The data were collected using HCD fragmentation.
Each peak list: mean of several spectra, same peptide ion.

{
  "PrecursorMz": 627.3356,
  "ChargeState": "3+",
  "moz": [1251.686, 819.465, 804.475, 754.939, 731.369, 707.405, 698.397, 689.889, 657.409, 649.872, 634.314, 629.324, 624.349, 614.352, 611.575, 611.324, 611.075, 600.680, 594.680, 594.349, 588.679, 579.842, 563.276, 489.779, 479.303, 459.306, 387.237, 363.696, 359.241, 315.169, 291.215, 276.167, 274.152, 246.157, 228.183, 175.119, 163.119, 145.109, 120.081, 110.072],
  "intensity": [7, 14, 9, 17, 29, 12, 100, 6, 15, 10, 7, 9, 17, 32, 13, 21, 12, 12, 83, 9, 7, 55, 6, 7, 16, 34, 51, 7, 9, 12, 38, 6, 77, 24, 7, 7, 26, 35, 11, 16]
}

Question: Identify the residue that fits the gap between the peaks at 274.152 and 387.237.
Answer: The difference is 113.085, which corresponds to leucine or isoleucine (L/I), residue mass 113.084.

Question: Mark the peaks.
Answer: 120.081 = immonium F | 145.109 = whole tag | 246.157 = a1 | 274.152 = b1 | 291.215 = y1 | 359.241 = a2 | 387.237 = b2 | 459.306 = y3 | 489.779 = b8-H3PO4++ | 579.842 = y9++ | 594.680 = precursor-H3PO4+++ | 614.352 = y10-H3PO4++ | 624.349 = b5-H3PO4 | 649.872 = y11-H3PO4++ | 657.409 = y5 | 698.397 = y12-H3PO4++ | 754.939 = y13-H3PO4++ | 804.475 = y6

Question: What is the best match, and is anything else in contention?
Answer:
- (itraq4)-EIPAS(ph)PTRFPTPAK(itraq4) (99%)